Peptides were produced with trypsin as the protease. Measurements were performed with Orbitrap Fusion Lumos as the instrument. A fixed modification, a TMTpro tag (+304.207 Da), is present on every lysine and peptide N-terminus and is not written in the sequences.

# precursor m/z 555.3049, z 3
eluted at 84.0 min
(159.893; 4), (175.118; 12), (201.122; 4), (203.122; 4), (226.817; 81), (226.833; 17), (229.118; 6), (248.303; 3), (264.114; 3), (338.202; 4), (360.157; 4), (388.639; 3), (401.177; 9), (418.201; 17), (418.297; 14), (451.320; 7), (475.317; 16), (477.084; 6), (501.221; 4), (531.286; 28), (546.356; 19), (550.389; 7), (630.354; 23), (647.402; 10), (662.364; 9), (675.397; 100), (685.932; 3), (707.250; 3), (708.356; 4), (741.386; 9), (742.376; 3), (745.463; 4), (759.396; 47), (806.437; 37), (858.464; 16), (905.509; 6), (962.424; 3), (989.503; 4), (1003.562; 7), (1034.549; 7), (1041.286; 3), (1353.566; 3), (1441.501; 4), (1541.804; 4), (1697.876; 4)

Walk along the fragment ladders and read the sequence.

The precursor has m/z 555.3049 and charge 3+, which gives a neutral mass of 1662.893 Da.

Reading the y ions from the C-terminus, with water plus a proton (19.018) as the start:
y1 175.118: +156.100 = R
y3 418.201: +243.083 = a gap, perhaps D + Q, or E + N, or G + W
y4 531.286: +113.085 = L/I
y5 630.354: +99.068 = V
y6 759.396: +129.042 = E
y7 858.464: +99.068 = V
y8 989.503: +131.039 = M
What remains between the final y ion and the whole peptide (MH+)? 674.40 = an open gap

b ladder (N-terminus first), start = proton (1.007):
b1 418.297: +417.290 = L/I with the terminal +304.21
b2 475.317: +57.020 = G
b3 546.356: +71.039 = A
b4 675.397: +129.041 = E
b5 806.437: +131.040 = M
b6 905.509: +99.072 = V
b7 1034.549: +129.040 = E

Putting the steps together: LGAEMVEVL{243.083}R. This is not a full sequence. Leu and Ile weigh the same, so both are written L.

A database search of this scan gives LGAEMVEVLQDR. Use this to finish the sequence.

243.083 Da is QD, whose residues add up to 243.086.
The peptide's calculated mass is 1662.894 Da.

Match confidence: almost certain
Fragment assignments:
175.118,y1
201.122,int(VE-CO)
229.118,int(VE)
360.157,int(EMV)
401.177,y3-NH3
418.201,y3
418.297,b1
475.317,b2
531.286,y4
546.356,b3
630.354,y5
647.402,a4
675.397,b4
741.386,y6-H2O
742.376,y6-NH3
759.396,y6
806.437,b5
858.464,y7
905.509,b6
989.503,y8
1034.549,b7